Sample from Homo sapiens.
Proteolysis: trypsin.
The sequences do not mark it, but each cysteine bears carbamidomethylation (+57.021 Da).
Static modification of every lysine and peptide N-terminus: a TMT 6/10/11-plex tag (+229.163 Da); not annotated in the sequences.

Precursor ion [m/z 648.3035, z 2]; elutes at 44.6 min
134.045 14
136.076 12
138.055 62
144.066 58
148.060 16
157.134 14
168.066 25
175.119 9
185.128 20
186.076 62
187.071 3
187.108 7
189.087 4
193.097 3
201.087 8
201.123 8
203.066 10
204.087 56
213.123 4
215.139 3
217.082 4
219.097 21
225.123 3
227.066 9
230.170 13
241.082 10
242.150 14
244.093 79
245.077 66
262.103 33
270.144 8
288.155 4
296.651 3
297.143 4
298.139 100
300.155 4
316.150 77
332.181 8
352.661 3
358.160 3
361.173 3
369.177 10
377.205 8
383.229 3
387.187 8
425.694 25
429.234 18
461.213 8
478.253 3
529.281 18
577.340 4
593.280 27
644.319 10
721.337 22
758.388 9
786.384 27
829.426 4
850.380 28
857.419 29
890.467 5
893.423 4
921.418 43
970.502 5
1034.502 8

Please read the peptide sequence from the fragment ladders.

Precursor neutral mass is 1294.592 Da (m/z 648.3035, charge state 2+).

b series (read from the N-terminus; start 1.007, a proton):
b1 377.205: +376.198 = M(+15.99) with the terminal +229.16
b2 478.253: +101.048 = T
b3 593.280: +115.027 = D
b4 721.337: +128.057 = Q
b5 850.380: +129.043 = E
b6 921.418: +71.038 = A
b7 1034.502: +113.084 = L/I
Interval from the last b ion to the full peptide (MH+ less H2O): 243.09 = a gap that could be D + Q, or E + N, or G + W

Putting the steps together: M[+15.9949]TDQEAL(243.09 Da). This is not a full sequence. Each L may be isoleucine.

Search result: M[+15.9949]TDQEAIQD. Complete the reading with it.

- QD: calculated 243.086, observed 243.09
Total: 1294.591 Da calculated, 1294.592 Da from the precursor.

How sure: 99%
Fragment matches: {"y1": 134.045, "intact tag": 230.170, "y2-H2O": 244.093, "y2-NH3": 245.077, "y2": 262.103, "y3-NH3": 358.160, "b1": 377.205, "b2": 478.253, "b3-CH4SO": 529.281, "b3": 593.280, "b4": 721.337, "b5-CH4SO": 786.384, "b5": 850.380, "b6-CH4SO": 857.419, "a6": 893.423, "b6": 921.418, "b7-CH4SO": 970.502, "b7": 1034.502}